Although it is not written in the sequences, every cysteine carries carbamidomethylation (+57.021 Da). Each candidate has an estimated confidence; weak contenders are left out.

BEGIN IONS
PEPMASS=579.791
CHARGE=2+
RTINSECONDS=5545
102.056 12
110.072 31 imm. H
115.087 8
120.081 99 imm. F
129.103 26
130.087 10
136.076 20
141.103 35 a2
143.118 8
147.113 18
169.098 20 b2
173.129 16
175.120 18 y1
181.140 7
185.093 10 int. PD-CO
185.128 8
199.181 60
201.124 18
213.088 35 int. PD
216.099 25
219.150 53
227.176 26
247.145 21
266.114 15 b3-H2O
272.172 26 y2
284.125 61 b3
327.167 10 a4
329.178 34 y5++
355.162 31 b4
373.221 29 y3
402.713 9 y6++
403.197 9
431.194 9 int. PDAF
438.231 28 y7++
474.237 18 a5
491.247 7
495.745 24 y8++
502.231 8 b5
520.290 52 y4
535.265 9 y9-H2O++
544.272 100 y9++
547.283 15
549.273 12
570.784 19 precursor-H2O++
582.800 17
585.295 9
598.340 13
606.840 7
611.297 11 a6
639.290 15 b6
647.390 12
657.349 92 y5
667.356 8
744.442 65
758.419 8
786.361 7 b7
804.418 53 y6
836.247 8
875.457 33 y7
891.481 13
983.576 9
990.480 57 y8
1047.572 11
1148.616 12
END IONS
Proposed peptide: APDAFHFTPR (high, 99%)
PTMs: none; Matched intensity: 64%; Bond coverage: 9 of 9; Measured neutral mass: 1157.567 Da; Residues the ladder does not order: none

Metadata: The biological source of the sample is Homo sapiens. Sample details: strain: SH-SY5Y; material: cells; genotype: tetracycline-inducible TrkA expression, induced; treatment: NGF, unstimulated control (SILAC mix); method: Q Exactive, triple SILAC labelling; extract: TrkA interactome pull-down; silac time points: 0, 5, 10 min. MS/MS fragmentation: HCD.